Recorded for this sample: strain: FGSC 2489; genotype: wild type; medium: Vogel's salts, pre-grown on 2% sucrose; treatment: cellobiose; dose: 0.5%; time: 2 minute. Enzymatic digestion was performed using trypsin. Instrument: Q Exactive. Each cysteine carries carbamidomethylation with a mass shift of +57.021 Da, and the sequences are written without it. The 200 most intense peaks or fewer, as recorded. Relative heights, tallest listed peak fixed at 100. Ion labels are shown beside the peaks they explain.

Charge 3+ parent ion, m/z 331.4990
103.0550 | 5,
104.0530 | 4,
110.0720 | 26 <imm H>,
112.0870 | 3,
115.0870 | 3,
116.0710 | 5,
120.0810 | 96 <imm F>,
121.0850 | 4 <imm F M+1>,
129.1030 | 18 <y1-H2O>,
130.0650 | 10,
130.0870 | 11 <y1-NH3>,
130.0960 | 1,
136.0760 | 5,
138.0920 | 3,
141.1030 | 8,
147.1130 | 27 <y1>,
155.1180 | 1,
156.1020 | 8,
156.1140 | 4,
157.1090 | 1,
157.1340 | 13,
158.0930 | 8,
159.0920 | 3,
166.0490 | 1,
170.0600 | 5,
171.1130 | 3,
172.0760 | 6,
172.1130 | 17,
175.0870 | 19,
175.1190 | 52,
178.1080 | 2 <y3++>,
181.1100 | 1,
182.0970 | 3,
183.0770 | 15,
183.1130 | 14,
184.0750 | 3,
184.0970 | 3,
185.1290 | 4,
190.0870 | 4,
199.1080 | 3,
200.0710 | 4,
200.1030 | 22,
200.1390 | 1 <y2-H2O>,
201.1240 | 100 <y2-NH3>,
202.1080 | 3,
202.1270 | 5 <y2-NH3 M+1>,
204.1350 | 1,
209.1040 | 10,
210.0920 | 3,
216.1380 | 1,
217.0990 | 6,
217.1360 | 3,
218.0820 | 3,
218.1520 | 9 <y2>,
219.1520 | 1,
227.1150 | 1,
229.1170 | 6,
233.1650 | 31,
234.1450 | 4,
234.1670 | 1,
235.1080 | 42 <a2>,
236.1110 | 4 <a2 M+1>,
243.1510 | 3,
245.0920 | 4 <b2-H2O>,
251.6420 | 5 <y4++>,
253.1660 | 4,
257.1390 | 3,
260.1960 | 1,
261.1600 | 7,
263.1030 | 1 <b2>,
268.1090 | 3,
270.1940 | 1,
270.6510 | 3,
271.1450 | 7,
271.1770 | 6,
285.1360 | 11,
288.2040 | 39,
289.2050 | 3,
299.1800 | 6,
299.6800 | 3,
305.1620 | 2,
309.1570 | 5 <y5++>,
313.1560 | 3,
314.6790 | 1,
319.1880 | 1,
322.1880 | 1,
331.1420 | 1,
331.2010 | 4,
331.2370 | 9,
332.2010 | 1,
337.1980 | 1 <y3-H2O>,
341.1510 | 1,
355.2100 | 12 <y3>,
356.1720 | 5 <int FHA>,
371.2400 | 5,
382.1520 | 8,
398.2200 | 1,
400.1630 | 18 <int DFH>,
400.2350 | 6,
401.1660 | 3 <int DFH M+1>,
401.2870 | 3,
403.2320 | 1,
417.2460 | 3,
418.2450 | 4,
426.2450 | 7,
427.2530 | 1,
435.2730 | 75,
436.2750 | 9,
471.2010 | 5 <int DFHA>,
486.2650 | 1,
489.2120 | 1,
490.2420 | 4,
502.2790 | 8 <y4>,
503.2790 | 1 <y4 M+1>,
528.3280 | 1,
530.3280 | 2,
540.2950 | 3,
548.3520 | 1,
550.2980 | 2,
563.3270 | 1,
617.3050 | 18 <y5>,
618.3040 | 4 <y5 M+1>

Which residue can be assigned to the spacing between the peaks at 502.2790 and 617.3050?
The step is 115.0260; aspartate (D) has residue mass 115.0269 and matches it.

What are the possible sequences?
DFIDFHAK [99%]

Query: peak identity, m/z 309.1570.
m/z 309.1570 is labelled y5++, which refers to the last 5 residues (DFHAK), charge 2+.